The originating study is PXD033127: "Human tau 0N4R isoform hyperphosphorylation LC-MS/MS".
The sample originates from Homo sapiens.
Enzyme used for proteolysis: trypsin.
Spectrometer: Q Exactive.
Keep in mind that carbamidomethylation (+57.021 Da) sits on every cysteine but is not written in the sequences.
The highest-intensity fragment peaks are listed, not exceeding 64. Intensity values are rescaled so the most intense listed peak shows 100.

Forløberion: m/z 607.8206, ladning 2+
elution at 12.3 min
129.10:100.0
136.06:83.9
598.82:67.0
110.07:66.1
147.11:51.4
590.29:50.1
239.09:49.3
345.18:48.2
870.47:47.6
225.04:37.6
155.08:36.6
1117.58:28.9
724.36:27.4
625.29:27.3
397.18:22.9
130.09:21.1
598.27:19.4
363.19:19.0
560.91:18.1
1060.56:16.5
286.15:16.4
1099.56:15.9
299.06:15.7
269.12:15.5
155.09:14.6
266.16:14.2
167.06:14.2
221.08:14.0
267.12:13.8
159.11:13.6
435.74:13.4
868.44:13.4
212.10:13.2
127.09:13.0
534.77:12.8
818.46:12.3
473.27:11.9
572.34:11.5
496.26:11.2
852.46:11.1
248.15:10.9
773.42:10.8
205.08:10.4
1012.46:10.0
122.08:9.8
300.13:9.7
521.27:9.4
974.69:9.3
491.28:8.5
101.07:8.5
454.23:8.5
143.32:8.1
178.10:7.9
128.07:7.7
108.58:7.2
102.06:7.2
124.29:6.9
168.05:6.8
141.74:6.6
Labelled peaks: 101.07 (Q immonium), 102.06 (E immonium), 127.09 (a2+), 129.10 (y1-H2O+), 130.09 (y1-NH3+), 147.11 (y1+), 155.08 (b2+), 212.10 (b3+), 269.12 (b4+), 300.13 (int. GGGQ), 345.18 (y3-H2O+), 363.19 (y3+), 397.18 (b5+), 473.27 (y4-H2O+), 491.28 (y4+), 496.26 (b6+), 534.77 (b11++), 572.34 (y5-H2O+), 598.82 (parent-H2O++), 625.29 (b7+), 724.36 (b8+), 818.46 (y7+), 852.46 (b9+), 1060.56 (y10+), 1099.56 (y11-H2O+), 1117.58 (y11+)
Candidate: PGGGQVEVKSEK
Confidence: 0.99
Modified residues: none
Intensity explained: 49%
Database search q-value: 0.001
Taxon: Homo sapiens
Measured neutral mass: 1213.627 Da